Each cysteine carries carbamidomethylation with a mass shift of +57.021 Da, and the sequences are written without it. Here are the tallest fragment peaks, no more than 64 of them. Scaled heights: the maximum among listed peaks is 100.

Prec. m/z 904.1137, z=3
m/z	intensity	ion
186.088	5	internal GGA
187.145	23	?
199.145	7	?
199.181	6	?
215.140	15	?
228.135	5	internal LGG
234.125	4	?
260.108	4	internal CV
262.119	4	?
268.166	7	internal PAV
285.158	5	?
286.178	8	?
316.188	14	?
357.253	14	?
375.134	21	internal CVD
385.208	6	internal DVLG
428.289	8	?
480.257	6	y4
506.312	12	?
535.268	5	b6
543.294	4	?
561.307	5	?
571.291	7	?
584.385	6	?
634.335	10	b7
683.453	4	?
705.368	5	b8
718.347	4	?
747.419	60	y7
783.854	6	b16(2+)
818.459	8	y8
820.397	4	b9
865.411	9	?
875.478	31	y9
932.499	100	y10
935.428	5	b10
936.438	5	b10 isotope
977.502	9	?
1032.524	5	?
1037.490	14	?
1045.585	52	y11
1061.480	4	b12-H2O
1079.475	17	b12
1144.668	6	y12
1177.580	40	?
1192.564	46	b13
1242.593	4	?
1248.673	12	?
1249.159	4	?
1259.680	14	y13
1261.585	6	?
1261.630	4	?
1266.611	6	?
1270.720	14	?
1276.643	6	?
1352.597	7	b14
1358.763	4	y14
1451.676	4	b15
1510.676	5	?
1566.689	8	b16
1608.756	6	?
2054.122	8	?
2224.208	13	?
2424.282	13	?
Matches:
1) ATGHPAVADDSGLCVDVLGGAPGIFSAR (confidence 99%)
Formula: C116H184N34O39S; Precursor error: +0.4 ppm; Bonds covered: 16 of 27; Observed mass: 2709.319 Da

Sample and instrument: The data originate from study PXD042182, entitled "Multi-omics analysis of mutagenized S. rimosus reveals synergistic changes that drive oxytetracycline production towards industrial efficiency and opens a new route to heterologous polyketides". Sample origin: Streptomyces rimosus subsp. rimosus. Experimental condition: material: cells. The sample was digested using trypsin. Instrument = Q Exactive HF. Processing: isotope clusters collapsed and converted to charge 1; other peaks left as measured.